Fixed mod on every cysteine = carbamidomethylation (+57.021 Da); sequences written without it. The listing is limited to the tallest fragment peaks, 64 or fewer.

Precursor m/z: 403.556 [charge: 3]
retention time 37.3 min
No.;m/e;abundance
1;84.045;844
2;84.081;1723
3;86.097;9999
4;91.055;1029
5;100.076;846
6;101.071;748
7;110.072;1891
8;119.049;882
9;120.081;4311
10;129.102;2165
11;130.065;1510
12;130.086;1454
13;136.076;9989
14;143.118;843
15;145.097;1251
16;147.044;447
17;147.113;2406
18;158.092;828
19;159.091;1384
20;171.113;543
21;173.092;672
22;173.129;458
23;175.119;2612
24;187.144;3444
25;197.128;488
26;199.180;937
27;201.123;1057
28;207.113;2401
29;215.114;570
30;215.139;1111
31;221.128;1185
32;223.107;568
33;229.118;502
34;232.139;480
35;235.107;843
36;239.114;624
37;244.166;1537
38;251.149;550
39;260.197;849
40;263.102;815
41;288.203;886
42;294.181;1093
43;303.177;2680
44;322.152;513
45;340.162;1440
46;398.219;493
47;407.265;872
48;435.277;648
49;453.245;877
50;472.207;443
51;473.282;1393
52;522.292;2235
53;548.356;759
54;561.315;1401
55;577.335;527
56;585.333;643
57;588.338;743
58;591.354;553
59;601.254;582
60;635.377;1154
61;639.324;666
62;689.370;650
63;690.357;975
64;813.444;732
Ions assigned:
| m/z | ion |
|---|---|
| 175.119 | y1 +R |
| 232.139 | y2 +G |
| 303.177 | y3 +A |
| 473.282 | y5 +AV |
| 340.162 | b3 +TTH |
| 453.245 | b4 +L |
| 158.092 | y1-NH3 |
| 215.114 | y2-NH3 |
| 322.152 | b3-H2O |
| 86.097 | L/I immonium |
| 110.072 | H immonium |
| 159.091 | W immonium |
Sequence: TTHLPWAVAGR
Chance of being right: 0.99
Modified residues: none
Chemical formula: C55H85N17O14
Bonds covered: 6 of 10
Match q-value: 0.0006
Organism: Ovis aries
Observed mass: 1207.646 Da
Order taken from the database: T1-H3, P5-W6, A7-V8

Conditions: The sample material stems from Ovis aries. Washed sperm lysed in urea buffer, acetone-precipitated, reduced with DTT, alkylated with iodoacetamide, trypsin digested, C18 desalted; nano-UHPLC C18 with 170 min gradient, Q Exactive Plus, positive-mode DDA top-20 HCD, technical duplicates. The sample: strain: hair sheep. The proteins underwent trypsin digestion. The measurements were made on Q Exactive Plus.